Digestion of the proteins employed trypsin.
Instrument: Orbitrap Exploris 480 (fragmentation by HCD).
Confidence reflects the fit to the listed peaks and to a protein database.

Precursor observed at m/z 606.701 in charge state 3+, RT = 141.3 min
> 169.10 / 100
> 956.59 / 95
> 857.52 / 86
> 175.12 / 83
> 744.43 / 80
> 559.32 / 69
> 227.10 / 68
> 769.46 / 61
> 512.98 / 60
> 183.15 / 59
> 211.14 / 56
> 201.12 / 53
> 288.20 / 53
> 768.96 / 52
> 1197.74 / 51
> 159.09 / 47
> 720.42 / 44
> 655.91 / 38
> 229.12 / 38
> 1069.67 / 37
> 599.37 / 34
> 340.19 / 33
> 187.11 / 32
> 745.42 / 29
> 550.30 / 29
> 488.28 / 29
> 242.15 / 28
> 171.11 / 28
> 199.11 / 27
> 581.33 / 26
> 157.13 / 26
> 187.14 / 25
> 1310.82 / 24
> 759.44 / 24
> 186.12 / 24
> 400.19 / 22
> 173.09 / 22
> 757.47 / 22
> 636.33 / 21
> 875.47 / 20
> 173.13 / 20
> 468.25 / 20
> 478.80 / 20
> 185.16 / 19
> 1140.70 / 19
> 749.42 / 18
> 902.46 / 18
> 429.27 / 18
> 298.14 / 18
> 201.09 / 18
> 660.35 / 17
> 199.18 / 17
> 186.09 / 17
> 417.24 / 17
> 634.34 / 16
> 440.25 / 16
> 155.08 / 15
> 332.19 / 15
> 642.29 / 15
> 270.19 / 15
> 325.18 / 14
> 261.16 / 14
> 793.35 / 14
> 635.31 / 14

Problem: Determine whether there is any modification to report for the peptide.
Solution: Yes, it is modified: carbamidomethylation on K12.

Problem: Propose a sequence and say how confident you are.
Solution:
1. IPAPELGAIVIK(cam)AALER (prob. 0.90)

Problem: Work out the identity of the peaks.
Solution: 175.12 (y1 +R), 417.24 (y3 +LE), 488.28 (y4 +A), 559.32 (y5 +A), 744.43 (y6 +K(cam)), 857.52 (y7 +I), 429.27 (y7^2), 956.59 (y8 +V), 478.80 (y8^2), 1069.67 (y9 +I), 1140.70 (y10 +A), 1197.74 (y11 +G), 599.37 (y11^2), 1310.82 (y12 +L), 655.91 (y12^2), 768.96 (y14^2 +PE), 512.98 (y14^3), 211.14 (b2 +IP), 749.42 (b8), 183.15 (a2), 169.10 (int PA), 171.11 (int LG), 199.11 (int PE-CO), 227.10 (int PE), 242.15 (int LGA), 298.14 (int APE), 340.19 (int PEL), 468.25 (int PELGA), 581.33 (int PELGAI)